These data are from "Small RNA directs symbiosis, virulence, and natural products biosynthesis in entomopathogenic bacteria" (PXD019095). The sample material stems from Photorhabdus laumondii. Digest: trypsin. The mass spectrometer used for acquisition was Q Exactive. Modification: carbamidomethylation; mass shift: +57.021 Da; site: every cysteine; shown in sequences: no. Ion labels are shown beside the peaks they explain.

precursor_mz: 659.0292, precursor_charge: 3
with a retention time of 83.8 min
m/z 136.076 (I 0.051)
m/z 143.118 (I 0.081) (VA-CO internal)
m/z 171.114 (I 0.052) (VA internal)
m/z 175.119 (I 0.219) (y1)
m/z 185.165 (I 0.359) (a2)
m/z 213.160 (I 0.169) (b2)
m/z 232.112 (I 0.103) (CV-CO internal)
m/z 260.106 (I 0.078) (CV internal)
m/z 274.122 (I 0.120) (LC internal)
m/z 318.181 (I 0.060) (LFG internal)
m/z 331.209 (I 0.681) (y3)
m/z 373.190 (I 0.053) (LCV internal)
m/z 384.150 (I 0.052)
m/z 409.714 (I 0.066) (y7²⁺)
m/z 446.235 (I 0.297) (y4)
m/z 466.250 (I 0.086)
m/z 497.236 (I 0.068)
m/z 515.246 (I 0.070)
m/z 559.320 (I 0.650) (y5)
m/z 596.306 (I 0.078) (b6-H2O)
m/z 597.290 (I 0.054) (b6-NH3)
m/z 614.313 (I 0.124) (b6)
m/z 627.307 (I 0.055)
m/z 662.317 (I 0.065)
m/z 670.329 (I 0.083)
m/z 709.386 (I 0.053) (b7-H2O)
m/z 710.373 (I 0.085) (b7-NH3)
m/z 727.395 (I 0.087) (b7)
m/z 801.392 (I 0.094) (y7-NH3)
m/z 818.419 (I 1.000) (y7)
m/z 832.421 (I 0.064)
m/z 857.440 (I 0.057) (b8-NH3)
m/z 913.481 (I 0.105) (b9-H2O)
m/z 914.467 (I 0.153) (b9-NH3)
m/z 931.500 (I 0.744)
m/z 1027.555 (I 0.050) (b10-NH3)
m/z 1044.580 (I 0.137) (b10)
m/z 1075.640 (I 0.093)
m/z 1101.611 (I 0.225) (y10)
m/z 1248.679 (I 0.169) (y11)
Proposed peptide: IVADNTLFGILCVIDGVR [0.99]
PTMs: only the fixed ones | Chemical formula: C88H147N23O26S | Mass error: +2.5 ppm | Matched intensity: 79% | Precursor neutral mass: 1974.066 Da